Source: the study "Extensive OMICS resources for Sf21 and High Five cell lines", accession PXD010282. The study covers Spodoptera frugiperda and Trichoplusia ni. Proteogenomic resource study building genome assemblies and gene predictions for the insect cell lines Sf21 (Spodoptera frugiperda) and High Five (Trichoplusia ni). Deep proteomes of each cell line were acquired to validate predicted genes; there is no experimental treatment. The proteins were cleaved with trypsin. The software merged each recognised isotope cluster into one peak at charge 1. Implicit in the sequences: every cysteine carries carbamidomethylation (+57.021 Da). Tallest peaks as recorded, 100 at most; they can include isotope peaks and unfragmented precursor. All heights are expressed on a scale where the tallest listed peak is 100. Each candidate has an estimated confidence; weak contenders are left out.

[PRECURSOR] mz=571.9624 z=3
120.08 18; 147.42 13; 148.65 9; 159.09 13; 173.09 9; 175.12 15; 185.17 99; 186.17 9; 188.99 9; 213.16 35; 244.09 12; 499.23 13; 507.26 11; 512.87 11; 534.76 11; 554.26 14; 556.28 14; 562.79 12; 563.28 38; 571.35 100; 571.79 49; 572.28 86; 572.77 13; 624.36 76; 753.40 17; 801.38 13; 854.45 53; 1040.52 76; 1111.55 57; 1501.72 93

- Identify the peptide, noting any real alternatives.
  1. LVDAGFAWTEPHSKR, 99%

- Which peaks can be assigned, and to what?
  120.08 is Imm-F, 159.09 is Imm-W, 175.12 is y1, 185.17 is a2, 186.17 is a2 M+1, 213.16 is b2, 244.09 is internal DAG, 556.28 is y9^2+, 624.36 is y5, 753.40 is y6, 854.45 is y7, 1040.52 is y8, 1111.55 is y9, 1501.72 is y13

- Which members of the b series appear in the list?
  b2.

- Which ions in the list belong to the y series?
  y1, y5, y6, y7, y8, y9 and y13.